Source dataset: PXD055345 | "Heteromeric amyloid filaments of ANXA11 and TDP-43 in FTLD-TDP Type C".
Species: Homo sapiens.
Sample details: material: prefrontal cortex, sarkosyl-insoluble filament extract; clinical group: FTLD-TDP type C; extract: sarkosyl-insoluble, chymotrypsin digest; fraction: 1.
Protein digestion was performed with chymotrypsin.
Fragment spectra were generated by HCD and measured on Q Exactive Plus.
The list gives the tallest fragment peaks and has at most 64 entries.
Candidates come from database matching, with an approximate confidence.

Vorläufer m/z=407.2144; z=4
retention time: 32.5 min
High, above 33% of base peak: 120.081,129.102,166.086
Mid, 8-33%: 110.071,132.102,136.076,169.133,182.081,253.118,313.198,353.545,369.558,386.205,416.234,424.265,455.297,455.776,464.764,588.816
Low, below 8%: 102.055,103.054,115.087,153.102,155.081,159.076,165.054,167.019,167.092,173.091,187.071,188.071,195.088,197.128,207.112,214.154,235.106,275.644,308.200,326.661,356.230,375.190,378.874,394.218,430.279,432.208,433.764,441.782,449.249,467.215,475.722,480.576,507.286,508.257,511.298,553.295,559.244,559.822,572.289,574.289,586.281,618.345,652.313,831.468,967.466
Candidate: KQHNSGPNSKPVVSF
Match confidence: 99%
Mods: none; Calculated monoisotopic mass: 1624.8322 Da; From protein: Succinate--CoA ligase [ADP/GDP-forming] subunit alpha, mitochondrial (SUCLG1, P53597); Position in protein: 271-285; Neutral mass: 1624.828 Da
Labelled peaks:
- 110.071: imm. H
- 120.081: b2-H2O(2+)
- 166.086: y1
- 235.106: y2-H2O
- 253.118: y2
- 326.661: b6(2+)
- 375.190: b7(2+)
- 394.218: b3
- 432.208: b8(2+)
- 467.215: b9-NH3(2+)
- 475.722: b9(2+)
- 508.257: b4
- 652.313: b6